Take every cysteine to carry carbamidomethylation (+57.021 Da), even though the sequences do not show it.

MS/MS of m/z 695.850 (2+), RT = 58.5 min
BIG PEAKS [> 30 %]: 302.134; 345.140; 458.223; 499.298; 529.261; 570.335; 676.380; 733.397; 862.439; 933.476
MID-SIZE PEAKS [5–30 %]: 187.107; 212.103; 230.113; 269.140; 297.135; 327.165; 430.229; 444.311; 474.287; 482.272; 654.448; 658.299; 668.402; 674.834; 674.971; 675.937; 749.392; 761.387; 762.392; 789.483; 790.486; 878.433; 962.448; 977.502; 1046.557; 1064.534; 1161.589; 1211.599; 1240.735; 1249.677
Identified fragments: 345.140 = b3, 933.476 = y8, 499.298 = y4, 733.397 = y6, 862.439 = y7, 570.335 = y5, 458.223 = b4, 529.261 = b5, 212.103 = b2-H2O, 1161.589 = y10, 1046.557 = y9, 658.299 = b6, 482.272 = y4-NH3, 430.229 = a4, 230.113 = b2
Possible identities: {"[Carbamyl]-SVDLAEYAPNLR": "very high"}
PTMs: carbamylation on the N-terminus; Molecular formula: C60H95N17O21; Calculated monoisotopic mass: 1389.6888 Da; Matched intensity: 69%; Backbone bonds with an ion: 7 of 11; Neutral mass: 1389.685 Da

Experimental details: Sampled organism(s): Homo sapiens. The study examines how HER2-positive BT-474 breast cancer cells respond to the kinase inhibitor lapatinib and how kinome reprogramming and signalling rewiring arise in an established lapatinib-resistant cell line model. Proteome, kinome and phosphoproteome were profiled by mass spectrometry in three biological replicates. Conditions of this sample: strain: BT-474; material: cultured breast cancer cells; extract: full proteome, hydrophilic strong anion exchange fractionation; fraction: 12. The protease here was trypsin. Peptide fragmentation: HCD.